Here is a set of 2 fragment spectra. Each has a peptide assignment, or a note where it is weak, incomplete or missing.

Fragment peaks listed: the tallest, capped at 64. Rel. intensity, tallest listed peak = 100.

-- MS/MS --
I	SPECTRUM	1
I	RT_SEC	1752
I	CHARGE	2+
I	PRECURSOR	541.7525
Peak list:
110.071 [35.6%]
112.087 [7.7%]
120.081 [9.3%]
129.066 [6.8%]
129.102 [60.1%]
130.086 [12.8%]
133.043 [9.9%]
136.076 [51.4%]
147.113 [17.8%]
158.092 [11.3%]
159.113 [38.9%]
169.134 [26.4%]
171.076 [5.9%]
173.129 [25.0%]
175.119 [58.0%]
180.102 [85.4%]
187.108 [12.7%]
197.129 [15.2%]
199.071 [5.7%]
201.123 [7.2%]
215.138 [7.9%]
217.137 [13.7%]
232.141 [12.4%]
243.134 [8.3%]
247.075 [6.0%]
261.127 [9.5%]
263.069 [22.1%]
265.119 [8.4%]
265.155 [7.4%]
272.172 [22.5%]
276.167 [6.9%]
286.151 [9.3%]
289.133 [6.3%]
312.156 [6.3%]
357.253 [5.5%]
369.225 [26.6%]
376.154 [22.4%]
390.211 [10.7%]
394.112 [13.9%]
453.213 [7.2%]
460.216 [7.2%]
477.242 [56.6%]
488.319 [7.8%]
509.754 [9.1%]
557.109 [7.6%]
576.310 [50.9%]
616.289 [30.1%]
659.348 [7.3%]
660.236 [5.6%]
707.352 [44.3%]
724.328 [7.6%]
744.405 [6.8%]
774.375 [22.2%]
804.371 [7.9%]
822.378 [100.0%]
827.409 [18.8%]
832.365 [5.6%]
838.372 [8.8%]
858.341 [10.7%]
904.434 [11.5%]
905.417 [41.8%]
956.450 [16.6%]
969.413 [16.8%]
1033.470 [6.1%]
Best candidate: IM[Oxidation]DMVSSQR, 0.90; or IEAYMQDGR, 0.05
The fragments do not clearly separate these candidates.
Labelled peaks, assuming the first:
* 175.119 = y_1 +R
* 390.211 = y_3 +SQ
* 477.242 = y_4 +S
* 576.310 = y_5 +V
* 707.352 = y_6 +M
* 822.378 = y_7 +D
* 969.413 = y_8 +M[Oxidation]
* 261.127 = b_2 +IM[Oxidation]
* 376.154 = b_3 +D
* 158.092 = y_1-NH3
* 286.151 = y_2-NH3
* 460.216 = y_4-NH3
* 804.371 = y_7-H2O
* 905.417 = y_8-CH4SO
* 197.129 = b_2-CH4SO
* 312.156 = b_3-CH4SO
* 509.754 = precursor-CH4SO++
* 394.112 = internal M[Oxidation]DM
* 112.087 = immonium R-NH3

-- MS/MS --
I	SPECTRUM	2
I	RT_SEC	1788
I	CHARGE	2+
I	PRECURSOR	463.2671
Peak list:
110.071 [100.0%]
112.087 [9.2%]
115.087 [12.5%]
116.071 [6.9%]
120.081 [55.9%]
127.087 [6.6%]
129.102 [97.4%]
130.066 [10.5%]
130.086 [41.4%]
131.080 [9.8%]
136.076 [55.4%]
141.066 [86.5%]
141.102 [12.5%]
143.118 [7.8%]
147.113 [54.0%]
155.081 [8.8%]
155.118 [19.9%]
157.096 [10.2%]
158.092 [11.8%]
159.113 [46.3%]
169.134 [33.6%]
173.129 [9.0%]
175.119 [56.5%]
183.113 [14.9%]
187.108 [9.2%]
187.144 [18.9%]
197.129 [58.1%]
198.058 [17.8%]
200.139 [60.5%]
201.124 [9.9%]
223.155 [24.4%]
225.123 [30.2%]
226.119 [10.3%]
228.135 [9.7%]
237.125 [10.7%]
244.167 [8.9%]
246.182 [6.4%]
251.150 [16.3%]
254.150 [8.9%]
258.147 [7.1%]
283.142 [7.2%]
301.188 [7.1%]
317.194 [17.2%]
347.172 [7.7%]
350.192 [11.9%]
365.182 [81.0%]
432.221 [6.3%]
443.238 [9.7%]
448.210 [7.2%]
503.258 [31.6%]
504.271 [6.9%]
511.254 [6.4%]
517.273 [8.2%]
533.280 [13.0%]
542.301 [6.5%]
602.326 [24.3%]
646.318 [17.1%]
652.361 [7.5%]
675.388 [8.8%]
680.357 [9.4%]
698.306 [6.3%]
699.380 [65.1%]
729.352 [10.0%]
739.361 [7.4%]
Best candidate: HLGPQFVK, 0.80; or HISADRVK, 0.10
The fragments do not clearly separate these candidates.
Labelled peaks, assuming the first:
* 147.113 = y_1 +K
* 246.182 = y_2 +V
* 675.388 = y_6
* 251.150 = b_2 +HL
* 533.280 = b_5 +GPQ
* 680.357 = b_6 +F
* 129.102 = y_1-H2O
* 130.086 = y_1-NH3
* 223.155 = a_2
* 652.361 = a_6
* 283.142 = internal GPQ
* 110.071 = immonium H
* 120.081 = immonium F
Probable co-eluting peptide: NLPVADAAR/2 at m/z 463.75, with y_1 175.119, b_2 228.135, y_3 317.194, y_4 432.221, y_5 503.258, y_6 602.326, y_7 699.380

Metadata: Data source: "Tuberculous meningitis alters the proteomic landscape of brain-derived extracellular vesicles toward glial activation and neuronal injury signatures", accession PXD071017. Species: Oryctolagus cuniculus. Brain tissue EVs isolated by differential centrifugation and size exclusion chromatography; SDS solubilization, trypsin/LysC digestion, C18 desalting; nanoLC-MS/MS on Orbitrap Exploris 240, 110 min gradient, label-free. Experimental condition: material: brain-derived extracellular vesicles. The enzyme used for digestion was trypsin. Instrument of acquisition: Orbitrap Exploris 240.